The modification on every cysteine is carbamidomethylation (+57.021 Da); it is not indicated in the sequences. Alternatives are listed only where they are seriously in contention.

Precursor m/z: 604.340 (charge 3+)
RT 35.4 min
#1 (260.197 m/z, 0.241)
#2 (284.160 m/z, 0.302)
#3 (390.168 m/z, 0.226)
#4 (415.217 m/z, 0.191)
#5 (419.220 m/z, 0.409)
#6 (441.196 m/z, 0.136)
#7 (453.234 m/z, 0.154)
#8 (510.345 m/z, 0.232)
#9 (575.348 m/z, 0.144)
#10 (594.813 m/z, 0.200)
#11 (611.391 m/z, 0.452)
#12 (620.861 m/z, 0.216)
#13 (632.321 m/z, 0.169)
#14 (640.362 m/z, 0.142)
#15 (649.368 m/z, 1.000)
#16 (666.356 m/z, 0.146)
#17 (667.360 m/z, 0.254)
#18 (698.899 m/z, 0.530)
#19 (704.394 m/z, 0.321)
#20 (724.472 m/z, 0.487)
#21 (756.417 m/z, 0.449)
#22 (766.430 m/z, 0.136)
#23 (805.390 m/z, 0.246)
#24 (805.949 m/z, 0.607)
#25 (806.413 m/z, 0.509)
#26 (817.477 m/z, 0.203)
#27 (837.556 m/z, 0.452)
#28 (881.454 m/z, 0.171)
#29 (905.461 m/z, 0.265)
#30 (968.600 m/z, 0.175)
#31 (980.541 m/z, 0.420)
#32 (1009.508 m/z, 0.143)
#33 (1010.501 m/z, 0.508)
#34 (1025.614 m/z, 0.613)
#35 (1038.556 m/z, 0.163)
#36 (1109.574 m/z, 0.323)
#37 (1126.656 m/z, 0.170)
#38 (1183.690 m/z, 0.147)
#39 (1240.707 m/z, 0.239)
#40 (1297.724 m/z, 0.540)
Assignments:
260.197: y2
415.217: b4
510.345: y4
611.391: y5
620.861: y12 2+
640.362: y13-H2O 2+
649.368: y13 2+
698.899: y14 2+
724.472: y6
756.417: y15 2+
805.949: y16 2+
837.556: y7
968.600: y8
1025.614: y9
1126.656: y10
1183.690: y11
1240.707: y12
1297.724: y13
Top hit: SIVDVGGGTGMLLTHILK (0.99)
Theoretical neutral mass: 1810.0023 Da

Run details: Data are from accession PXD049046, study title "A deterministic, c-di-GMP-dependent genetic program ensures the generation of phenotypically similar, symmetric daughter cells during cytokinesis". The sample was taken from Myxococcus xanthus. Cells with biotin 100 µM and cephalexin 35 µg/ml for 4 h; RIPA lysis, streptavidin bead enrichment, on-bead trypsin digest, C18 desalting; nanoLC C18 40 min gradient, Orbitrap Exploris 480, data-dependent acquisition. Sample details: material: cells; treatment: biotin 100 µM and cephalexin 35 µg/ml; time: 4 h; medium: 1% CTT liquid medium; extract: streptavidin enrichment of biotinylated proteins, on-bead tryptic digest. Proteins were cut into peptides with trypsin. The measurements used Orbitrap Exploris 480 as the mass spectrometer and HCD for fragmentation.